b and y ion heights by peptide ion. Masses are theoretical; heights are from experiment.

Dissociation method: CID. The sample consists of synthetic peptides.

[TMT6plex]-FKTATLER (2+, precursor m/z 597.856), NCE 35
175.1190(13.1) y1
295.1689(1.4) y5²⁺
304.1616(3.4) y2
339.2128(2.1) b4²⁺
345.6927(2.1) y6²⁺
377.2386(3.4) b1
389.7367(4.1) b5²⁺
409.7402(2.8) y7²⁺
417.2456(6.2) y3
446.2787(4.1) b6²⁺
505.3336(15.9) b2
510.8000(4.8) b7²⁺
518.2933(10.3) y4
589.3304(100.0) y5
606.3813(8.3) b3
677.4184(17.2) b4
690.3781(15.2) y6
778.4661(18.6) b5
818.4730(4.8) y7
891.5501(17.2) b6
1020.5927(68.9) b7

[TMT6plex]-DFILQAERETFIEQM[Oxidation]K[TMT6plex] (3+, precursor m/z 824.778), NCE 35
345.1971(50.0) b1
376.2757(50.0) y1
716.8853(50.0) b10²⁺
790.4196(50.0) b11²⁺
846.4922(100.0) b5
911.4828(100.0) b13²⁺
975.5121(100.0) b14²⁺
1046.5720(100.0) b7
1064.5691(50.0) y15²⁺

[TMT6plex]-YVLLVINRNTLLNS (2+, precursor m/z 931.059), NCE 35
393.2336(26.0) b1
492.3019(32.0) b2
600.8870(6.0) b8²⁺
605.3860(44.0) b3
657.9084(4.0) b9²⁺
708.4323(16.0) b10²⁺
718.4701(51.0) b4
734.9459(2.0) y13²⁺
764.9742(34.0) b11²⁺
817.4526(58.0) y7
821.5163(100.0) b12²⁺
878.5378(56.0) b13²⁺
930.6226(3.0) b6
931.4955(2.0) y8
1044.5796(43.0) y9
1143.6481(37.0) y10
1200.7666(4.0) b8
1256.7321(28.0) y11
1314.8096(3.0) b9
1369.8162(27.0) y12
1415.8572(4.0) b10
1468.8846(18.0) y13
1528.9413(7.0) b11
1642.0253(4.0) b12

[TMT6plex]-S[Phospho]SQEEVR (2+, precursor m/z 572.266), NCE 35
175.1190(9.0) y1
274.1874(40.0) y2
330.6692(1.0) y5²⁺
374.1852(1.0) y6²⁺
397.1686(9.0) b1
403.2299(11.0) y3
484.2006(4.0) b2
532.2725(100.0) y4
612.2592(5.0) b3
660.3311(5.0) y5
741.3018(8.0) b4
747.3632(14.0) y6
870.3444(37.0) b5
969.4128(8.0) b6

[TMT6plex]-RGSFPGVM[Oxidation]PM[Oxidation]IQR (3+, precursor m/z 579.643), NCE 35
416.2616(16.7) y3
465.7716(50.0) b7²⁺
539.2892(66.7) b8²⁺
563.2970(100.0) y4
660.3497(66.7) y5
661.3334(33.3) b10²⁺
781.9047(16.7) b12²⁺

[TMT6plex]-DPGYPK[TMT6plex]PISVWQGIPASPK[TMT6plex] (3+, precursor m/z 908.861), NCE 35
345.1971(14.0) b1
376.2757(5.0) y1
473.3285(24.0) y2
499.2714(2.0) b3
558.8263(5.0) b6²⁺
560.3605(9.0) y3
631.3976(3.0) y4
662.3347(9.0) b4
663.8947(8.0) b8²⁺
707.4108(12.0) b9²⁺
728.4504(100.0) y5
756.9449(24.0) b10²⁺
841.5345(4.0) y6
849.9846(11.0) b11²⁺
898.5559(5.0) y7
914.0139(9.0) b12²⁺
942.5247(43.0) b13²⁺
983.5981(1.0) y14²⁺
999.0667(74.0) b14²⁺
1026.6145(4.0) y8
1032.1245(14.0) y15²⁺
1047.5930(1.0) b15²⁺
1083.1116(5.0) b16²⁺
1113.6561(3.0) y16²⁺
1116.6454(4.0) b6
1126.6276(7.0) b17²⁺
1190.6932(39.0) y18²⁺
1212.6938(8.0) y9
1213.6981(4.0) b7
1311.7622(1.0) y10
1326.7822(2.0) b8
1398.7943(3.0) y11
1512.8827(2.0) b10
1608.9312(2.0) y13

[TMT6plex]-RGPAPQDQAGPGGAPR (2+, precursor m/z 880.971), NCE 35
272.1717(1.0) y2
343.2088(1.0) y3
386.2713(7.0) b1
443.2928(1.0) b2
554.3045(2.0) y6
575.7836(1.0) y12²⁺
611.3260(7.0) y7
682.3631(2.0) y8
709.8705(4.0) b13²⁺
745.3891(7.0) b14²⁺
793.9155(26.0) b15²⁺
810.4217(85.0) y9
836.4940(4.0) b6
925.4486(2.0) y10
951.5209(100.0) b7
1079.5795(2.0) b8
1150.5599(9.0) y12
1207.6381(3.0) b10
1318.6498(4.0) y14
1361.7123(1.0) b12
1375.6713(18.0) y15
1418.7338(1.0) b13
1489.7709(5.0) b14
1586.8236(3.0) b15

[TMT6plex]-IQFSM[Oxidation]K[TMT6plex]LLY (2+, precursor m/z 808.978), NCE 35
343.2543(16.0) b1
471.3128(13.0) b2
573.8251(16.0) y7²⁺
605.3569(17.0) b6²⁺
618.3813(11.0) b3
661.8990(67.0) b7²⁺
705.4133(6.0) b4
718.4410(100.0) b8²⁺
765.5072(6.0) y4
852.4487(3.0) b5
912.5426(2.0) y5
999.5746(8.0) y6
1146.6431(10.0) y7
1209.7065(2.0) b6
1274.7017(16.0) y8

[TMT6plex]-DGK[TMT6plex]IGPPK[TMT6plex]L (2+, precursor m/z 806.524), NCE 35
345.1971(26.0) b1
436.7839(3.0) b4²⁺
489.3598(6.0) y2
513.8210(7.0) b6²⁺
562.3474(4.0) b7²⁺
586.4125(6.0) y3
634.4288(100.0) y8²⁺
683.4653(29.0) y4
740.4868(77.0) y5
759.4765(20.0) b3
853.5709(12.0) y6
872.5605(14.0) b4
929.5820(22.0) b5
1123.6876(2.0) b7
1267.8502(13.0) y8

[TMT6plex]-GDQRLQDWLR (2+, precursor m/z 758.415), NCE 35
402.2186(28.0) b2
474.2823(100.0) y3
521.7776(8.0) b7²⁺
557.8094(76.0) y8²⁺
671.3593(12.0) b9²⁺
717.3679(8.0) y5
927.5209(4.0) b6
1042.5479(96.0) b7
1114.6116(16.0) y8
1341.7113(8.0) b9